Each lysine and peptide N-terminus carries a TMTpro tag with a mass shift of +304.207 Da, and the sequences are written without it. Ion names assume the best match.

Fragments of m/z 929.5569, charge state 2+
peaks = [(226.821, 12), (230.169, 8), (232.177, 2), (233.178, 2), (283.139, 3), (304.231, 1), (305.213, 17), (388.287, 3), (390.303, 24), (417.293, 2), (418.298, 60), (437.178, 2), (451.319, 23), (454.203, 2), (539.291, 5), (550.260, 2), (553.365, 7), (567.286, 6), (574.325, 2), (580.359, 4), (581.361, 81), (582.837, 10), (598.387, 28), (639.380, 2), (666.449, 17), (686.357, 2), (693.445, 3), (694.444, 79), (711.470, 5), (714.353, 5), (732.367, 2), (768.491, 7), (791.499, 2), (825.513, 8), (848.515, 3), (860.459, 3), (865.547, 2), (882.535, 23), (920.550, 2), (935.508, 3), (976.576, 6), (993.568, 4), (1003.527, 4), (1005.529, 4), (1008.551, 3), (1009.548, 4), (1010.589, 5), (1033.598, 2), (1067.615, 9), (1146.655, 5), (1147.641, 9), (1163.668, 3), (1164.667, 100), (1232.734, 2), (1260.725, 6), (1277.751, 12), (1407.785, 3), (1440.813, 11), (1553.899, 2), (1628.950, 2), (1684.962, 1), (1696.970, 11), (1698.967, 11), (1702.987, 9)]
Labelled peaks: y1 at 451.319, y2 at 598.387, y3 at 711.470, y4 at 768.491, y5 at 825.513, y6 at 882.535, y7 at 1010.589, y8 at 1067.615, y9 at 1164.667, y9²⁺ at 582.837, y10 at 1277.751, y10²⁺ at 639.380, y11 at 1440.813, b1 at 418.298, b2 at 581.361, b3 at 694.444, b4 at 791.499, b5 at 848.515, b6 at 976.576, b7 at 1033.598, b9 at 1147.641, b10 at 1260.725, b11 at 1407.785, y7-NH3 at 993.568, y9-NH3²⁺ at 574.325, a1 at 390.303, a2 at 553.365, a3 at 666.449, a10 at 1232.734, prec-H2O²⁺ at 920.550, int PGQ at 283.139, int PGQGGG at 454.203, intact tag at 305.213
Assignment: IYLPGQGGGIFK
Confidence: confident, 99%
Next best: none
Precursor mass error: -0.9 ppm
Intensity explained: 82%
Species: Bdellovibrio bacteriovorus
Measured neutral mass: 1857.099 Da
Residues the ladder does not order: none

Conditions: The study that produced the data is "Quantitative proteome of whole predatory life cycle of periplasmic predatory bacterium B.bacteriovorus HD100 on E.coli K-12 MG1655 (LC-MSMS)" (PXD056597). This one is from Bdellovibrio bacteriovorus HD100. Recorded for this sample: strain: HD100 and K-12 MG1655; material: cell pellet; genotype: wild type; medium: Ca/HEPES buffer. The proteins underwent trypsin digestion. The data come from Orbitrap Fusion Lumos.